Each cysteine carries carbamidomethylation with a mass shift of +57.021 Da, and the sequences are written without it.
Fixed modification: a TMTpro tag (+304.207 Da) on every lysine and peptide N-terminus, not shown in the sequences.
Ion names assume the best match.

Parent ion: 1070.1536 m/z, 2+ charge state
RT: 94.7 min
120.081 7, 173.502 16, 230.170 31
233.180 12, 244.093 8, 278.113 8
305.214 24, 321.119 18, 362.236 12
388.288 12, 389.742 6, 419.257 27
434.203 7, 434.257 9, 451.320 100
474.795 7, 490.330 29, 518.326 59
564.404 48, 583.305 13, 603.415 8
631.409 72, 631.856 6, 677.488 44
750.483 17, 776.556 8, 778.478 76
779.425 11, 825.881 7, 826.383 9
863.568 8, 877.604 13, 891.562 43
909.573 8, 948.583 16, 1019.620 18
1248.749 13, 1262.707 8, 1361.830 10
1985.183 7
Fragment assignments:
- y1, 451.320
- y2, 564.404
- y3, 677.488
- y4, 776.556
- y5, 877.604
- y9, 1248.749
- y10, 1361.830
- b1, 362.236
- b2, 419.257
- b3, 518.326
- b4, 631.409
- b5, 778.478
- b6, 891.562
- b7, 948.583
- b8, 1019.620
- b10, 1262.707
- a3, 490.330
- a4, 603.415
- a5, 750.483
- a6, 863.568
- int(NE), 244.093
- immonium F, 120.081
- whole tag, 305.214
Likeliest peptide: GGVLFIGANETVLLK (very high, 99%)
Theoretical neutral mass: 2138.2960 Da
Mass error: -1.6 ppm
Bonds covered: 13 of 14
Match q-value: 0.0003
Source protein: Mannose-6-phosphate isomerase (Mpi, Q68FX1)
Species: Rattus norvegicus
Precursor neutral mass: 2138.293 Da

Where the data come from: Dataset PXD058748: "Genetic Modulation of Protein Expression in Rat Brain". Species of origin: Rattus norvegicus. Experimental condition: material: whole brain. Cleaved with trypsin. Instrument and fragmentation method: Orbitrap Fusion, HCD.